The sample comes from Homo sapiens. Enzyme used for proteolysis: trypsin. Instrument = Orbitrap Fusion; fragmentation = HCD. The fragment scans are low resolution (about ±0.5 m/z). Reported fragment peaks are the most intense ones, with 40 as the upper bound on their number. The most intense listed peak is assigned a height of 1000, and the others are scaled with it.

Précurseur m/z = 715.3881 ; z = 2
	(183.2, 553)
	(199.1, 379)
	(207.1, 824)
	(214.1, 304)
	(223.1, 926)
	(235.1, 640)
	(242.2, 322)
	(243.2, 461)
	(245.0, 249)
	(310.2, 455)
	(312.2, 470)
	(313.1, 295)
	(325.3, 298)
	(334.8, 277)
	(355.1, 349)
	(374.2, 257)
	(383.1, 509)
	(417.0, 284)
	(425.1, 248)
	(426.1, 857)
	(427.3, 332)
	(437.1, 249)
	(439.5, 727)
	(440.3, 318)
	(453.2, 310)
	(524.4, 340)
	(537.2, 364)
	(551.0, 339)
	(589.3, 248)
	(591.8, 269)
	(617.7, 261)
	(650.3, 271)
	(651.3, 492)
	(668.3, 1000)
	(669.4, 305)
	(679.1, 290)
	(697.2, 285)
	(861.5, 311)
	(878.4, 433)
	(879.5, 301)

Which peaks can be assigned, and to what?
223.1 [y2 +FG] | 310.2 [y3 +S] | 242.2 [b2 +QL] | 355.1 [b3 +L] | 668.3 [b6 +QAN] | 878.4 [b8 +PI] | 650.3 [b6-H2O] | 214.1 [a2] | 669.4 [b6+i] | 879.5 [b8+i]

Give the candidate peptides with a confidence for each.
QLLQANPILESFG
Assignment confidence: high
Not ruled out: -

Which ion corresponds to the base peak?
m/z 668.3 represents b6, namely the first 6 residues (QLLQAN), charge 1+.

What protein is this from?
Myosin-10 (MYH10, P35580), residues 217 to 229.